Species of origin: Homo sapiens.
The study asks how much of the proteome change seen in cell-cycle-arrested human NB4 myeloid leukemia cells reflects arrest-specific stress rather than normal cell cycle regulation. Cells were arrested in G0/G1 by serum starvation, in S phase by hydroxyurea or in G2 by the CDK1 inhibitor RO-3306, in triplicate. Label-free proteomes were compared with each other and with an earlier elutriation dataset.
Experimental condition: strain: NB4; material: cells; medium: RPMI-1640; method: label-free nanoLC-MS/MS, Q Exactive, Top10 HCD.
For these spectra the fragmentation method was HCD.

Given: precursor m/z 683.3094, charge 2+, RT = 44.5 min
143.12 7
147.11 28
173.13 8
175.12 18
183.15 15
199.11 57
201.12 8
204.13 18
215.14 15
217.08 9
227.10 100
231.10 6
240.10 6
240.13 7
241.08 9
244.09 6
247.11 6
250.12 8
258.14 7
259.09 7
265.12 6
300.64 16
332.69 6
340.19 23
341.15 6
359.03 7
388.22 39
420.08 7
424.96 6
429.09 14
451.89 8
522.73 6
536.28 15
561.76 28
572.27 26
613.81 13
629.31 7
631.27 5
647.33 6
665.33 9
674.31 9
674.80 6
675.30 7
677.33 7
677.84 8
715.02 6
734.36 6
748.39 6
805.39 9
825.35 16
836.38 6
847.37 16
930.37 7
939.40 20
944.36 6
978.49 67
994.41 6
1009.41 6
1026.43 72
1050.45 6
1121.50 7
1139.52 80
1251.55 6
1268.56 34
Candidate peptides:
1. PELSNC(cam)ENFQK - 0.99
Modified residues: carbamidomethylation on C6
Precursor mass error: +0.9 ppm
Backbone bonds with an ion: 8 of 10
Source protein: Spindle and kinetochore-associated protein 3 (SKA3, Q8IX90)
Organism: Homo sapiens
Order taken from the database: N8-Q10
Peak annotations: y1 147.11 | int. LS-28 173.13 | a2 199.11 | int. LS 201.12 | b2 227.10 | int. EN 244.09 | y2-17 258.14 | b3 340.19 | y4 536.28 | y5 665.33 | precursor-17^2 674.80 | precursor-17^2 isotope 675.30 | y6 825.35 | y7 939.40 | y8-17 1009.41 | y8 1026.43 | y9-18 1121.50 | y9 1139.52 | y10 1268.56